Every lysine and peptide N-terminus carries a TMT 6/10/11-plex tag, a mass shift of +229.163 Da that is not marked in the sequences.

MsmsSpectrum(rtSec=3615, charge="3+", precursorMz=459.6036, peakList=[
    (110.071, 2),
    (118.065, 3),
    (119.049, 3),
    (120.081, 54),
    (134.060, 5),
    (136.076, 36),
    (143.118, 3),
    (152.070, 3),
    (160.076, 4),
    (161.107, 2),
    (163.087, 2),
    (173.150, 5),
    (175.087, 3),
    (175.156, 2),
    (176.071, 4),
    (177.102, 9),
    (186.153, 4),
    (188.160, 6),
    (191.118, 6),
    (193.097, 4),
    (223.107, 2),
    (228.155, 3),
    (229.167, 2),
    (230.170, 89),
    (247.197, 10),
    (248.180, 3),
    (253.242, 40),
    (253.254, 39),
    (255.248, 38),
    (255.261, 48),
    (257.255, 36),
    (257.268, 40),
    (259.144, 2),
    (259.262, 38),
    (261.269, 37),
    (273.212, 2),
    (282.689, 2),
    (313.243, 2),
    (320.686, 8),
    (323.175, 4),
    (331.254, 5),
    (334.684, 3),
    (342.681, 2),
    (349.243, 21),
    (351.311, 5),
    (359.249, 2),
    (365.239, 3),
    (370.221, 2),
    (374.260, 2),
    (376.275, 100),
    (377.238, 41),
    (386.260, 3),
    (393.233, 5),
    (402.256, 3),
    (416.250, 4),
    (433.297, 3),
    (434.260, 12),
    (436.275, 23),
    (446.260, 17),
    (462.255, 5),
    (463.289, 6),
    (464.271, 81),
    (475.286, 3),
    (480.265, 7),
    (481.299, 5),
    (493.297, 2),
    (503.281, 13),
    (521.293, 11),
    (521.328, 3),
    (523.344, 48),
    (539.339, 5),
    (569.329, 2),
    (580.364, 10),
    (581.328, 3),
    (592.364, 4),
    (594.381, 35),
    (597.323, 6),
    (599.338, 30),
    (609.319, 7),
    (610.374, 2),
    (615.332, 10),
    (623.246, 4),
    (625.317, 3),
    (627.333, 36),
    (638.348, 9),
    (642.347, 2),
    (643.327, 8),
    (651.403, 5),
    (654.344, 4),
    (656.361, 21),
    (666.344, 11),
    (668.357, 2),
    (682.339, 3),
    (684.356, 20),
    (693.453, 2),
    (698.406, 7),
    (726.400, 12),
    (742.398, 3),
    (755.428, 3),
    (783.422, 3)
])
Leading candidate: FGAYVSFK (98%)
Modifications: only the fixed ones
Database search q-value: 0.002
From protein: Peroxisome assembly protein 22 (KIW84_057376, A0A9D4X341)
Position in protein: 21-28
Taxon: Pisum sativum
Measured neutral mass: 1375.789 Da
Peak assignments:
ion	m/z
immonium F	120.081
immonium Y	136.076
whole tag	230.170
a1	349.243
y1-NH3	359.249
y1	376.275
b1	377.238
b2-H2O	416.250
b2	434.260
y2	523.344
y3-H2O	592.364
y3	610.374
b4	668.357

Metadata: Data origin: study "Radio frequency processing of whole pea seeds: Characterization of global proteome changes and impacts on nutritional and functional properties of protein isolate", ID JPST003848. Sample from Lathyrus oleraceus subsp. oleraceus. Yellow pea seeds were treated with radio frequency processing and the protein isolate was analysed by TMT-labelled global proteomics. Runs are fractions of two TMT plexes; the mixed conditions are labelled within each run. Sample details: material: seed protein isolate. The digestion used trypsin. Measured on Q Exactive.